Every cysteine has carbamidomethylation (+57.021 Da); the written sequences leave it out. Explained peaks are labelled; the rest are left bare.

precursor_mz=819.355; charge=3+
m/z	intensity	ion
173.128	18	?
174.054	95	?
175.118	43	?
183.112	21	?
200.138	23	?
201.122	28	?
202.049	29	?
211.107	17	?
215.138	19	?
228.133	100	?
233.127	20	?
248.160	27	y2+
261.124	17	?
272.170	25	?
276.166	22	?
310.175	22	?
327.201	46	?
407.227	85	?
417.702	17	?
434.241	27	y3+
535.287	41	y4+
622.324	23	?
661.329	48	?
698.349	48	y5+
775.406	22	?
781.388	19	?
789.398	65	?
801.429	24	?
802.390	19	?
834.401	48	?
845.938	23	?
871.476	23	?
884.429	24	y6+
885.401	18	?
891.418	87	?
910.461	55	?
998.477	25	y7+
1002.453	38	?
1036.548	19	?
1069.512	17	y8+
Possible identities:
#1 GDTVEHM(ox)VSANDDANWYTWTK: 90%
Modifications: oxidation on M7
Bond coverage: 7 of 20
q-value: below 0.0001
Protein's organism: Phaeodactylum tricornutum

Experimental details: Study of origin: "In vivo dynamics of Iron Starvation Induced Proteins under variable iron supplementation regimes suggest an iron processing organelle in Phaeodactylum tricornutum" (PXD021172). This sample is of Phaeodactylum tricornutum origin. Conditions of this sample: material: cells. Protease for the digest: trypsin. Instrument used: Q Exactive Plus.